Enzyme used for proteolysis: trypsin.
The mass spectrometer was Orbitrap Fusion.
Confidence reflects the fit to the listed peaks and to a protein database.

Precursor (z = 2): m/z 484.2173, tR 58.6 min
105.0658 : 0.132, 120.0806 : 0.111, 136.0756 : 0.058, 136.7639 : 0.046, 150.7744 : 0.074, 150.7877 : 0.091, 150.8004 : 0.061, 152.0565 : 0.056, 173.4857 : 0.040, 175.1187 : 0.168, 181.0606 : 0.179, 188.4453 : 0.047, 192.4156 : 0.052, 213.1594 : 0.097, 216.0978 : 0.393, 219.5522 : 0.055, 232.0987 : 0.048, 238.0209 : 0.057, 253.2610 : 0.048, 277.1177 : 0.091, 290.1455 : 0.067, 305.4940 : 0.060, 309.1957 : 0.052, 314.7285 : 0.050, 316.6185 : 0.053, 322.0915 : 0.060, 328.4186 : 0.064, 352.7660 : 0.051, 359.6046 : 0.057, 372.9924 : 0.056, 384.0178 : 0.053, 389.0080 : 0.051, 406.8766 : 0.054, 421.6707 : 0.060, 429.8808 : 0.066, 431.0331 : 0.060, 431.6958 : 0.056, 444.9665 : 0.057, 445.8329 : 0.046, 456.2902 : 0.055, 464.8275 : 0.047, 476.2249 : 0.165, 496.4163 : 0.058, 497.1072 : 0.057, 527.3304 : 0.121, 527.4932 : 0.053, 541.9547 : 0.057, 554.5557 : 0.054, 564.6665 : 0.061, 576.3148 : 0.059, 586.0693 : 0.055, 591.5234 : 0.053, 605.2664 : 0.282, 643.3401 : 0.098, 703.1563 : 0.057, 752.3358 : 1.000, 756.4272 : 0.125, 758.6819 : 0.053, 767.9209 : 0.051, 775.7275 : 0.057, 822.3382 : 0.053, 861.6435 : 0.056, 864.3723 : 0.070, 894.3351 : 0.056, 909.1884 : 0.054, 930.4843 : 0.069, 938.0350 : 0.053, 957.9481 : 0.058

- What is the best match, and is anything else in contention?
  {"SQFEWDR": 0.99}

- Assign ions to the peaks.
  - 752.3358: y5
- 216.0978: b2
- 605.2664: y4
- 175.1187: y1
- 476.2249: y3
- 120.0806: immonium F
- 290.1455: y2
- 431.6958: y6-H2O^2

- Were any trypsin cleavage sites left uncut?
  Zero.

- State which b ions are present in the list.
  b2.